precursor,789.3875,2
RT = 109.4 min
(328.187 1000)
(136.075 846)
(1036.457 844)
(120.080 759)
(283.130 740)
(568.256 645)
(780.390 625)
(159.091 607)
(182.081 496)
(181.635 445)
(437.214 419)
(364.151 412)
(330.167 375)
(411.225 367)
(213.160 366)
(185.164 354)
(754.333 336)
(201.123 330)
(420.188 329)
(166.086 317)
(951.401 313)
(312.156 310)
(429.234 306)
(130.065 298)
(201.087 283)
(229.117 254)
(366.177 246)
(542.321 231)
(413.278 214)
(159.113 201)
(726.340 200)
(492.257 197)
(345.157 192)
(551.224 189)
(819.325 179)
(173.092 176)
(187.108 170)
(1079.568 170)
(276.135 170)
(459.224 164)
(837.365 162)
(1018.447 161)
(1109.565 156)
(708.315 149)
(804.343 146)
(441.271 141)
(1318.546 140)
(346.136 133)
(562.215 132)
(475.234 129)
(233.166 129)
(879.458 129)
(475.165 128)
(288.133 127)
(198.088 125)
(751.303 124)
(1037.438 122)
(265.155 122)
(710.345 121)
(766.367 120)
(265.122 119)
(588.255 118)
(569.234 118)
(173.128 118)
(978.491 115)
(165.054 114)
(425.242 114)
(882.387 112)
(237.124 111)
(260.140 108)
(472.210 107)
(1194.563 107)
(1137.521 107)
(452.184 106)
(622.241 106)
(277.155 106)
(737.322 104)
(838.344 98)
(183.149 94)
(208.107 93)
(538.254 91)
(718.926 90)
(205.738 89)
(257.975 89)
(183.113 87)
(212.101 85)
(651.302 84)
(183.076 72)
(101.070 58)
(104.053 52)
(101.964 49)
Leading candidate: VIDITPGPNAMWTY
Estimated confidence: secure, 99%
Mods: none
Calculated monoisotopic mass: 1576.7596 Da
Precursor error: +0.6 ppm
Intensity explained: 44%
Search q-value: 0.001
Cleavage: one end was not made by the enzyme
Identified fragments: 328.187 b3+ | 136.075 imm. Y | 1036.457 y9+ | 283.130 y2+ | 568.256 int(PGPNAM) | 780.390 prec-H2O++ | 159.091 imm. W | 182.081 y1+ | 437.214 int(PGPNA) | 330.167 int(DIT) | 213.160 b2+ | 185.164 a2+ | 312.156 int(DIT-H2O) | 366.177 int(PGPN) | 542.321 b5+ | 413.278 a4+ | 1018.447 y9-H2O+ | 1109.565 b11+ | 441.271 b4+ | 265.122 y2-H2O+ | 882.387 y7+ | 1137.521 y10+ | 104.053 imm. M

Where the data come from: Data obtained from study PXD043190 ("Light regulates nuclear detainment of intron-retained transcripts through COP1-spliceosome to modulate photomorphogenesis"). Species of origin: Arabidopsis thaliana. Experimental condition: genotype: DCS2 overexpression (YFP tag); treatment: immunoprecipitation bait DCS2 (YFP tag). Peptides were produced with trypsin as the protease. These are HCD spectra acquired on Orbitrap Fusion.